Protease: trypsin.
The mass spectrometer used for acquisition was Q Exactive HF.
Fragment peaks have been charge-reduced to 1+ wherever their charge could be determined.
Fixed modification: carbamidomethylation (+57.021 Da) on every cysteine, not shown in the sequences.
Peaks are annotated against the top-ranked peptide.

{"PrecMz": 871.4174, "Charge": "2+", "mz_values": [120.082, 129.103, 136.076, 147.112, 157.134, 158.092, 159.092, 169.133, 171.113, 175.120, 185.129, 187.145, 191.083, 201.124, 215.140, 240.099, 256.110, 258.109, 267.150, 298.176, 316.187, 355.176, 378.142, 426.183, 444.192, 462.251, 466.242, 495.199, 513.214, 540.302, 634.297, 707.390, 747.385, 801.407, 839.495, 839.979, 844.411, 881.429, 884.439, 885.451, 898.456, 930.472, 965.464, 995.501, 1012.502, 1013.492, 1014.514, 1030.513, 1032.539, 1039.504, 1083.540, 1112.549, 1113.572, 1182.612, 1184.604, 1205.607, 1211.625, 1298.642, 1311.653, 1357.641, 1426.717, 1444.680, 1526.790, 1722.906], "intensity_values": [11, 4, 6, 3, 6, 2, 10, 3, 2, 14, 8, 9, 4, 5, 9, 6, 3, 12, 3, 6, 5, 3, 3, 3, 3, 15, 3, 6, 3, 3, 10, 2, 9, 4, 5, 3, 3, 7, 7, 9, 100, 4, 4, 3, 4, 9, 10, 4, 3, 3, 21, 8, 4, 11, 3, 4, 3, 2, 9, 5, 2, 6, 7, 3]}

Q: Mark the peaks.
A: {"y(1) +R": 175.12, "y(6)": 801.41, "y(7) +P": 898.46, "y(8) +D": 1013.49, "y(9) +V": 1112.55, "y(10) +V": 1211.63, "y(11) +S": 1298.64, "b(2) +EQ": 258.11, "b(3) +W": 444.19, "y(1)-NH3": 158.09, "y(7)-NH3": 881.43, "b(2)-H2O": 240.10, "b(3)-H2O": 426.18, "b(4)-H2O": 513.21, "imm. W": 159.09}

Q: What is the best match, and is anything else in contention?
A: EQWSVVDPPSWQQR 99%

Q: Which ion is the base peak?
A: At m/z 898.456: y(7), corresponding to the last 7 residues (PPSWQQR), charge 1+.

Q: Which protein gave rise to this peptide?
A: DUF1266 domain-containing protein (SRIMR7_06845, A0ABY3YV02), residues 184 to 197.

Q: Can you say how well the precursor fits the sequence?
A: Calc. m/z 871.4183, error -1.0 ppm.

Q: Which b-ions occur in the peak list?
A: b2 and b3.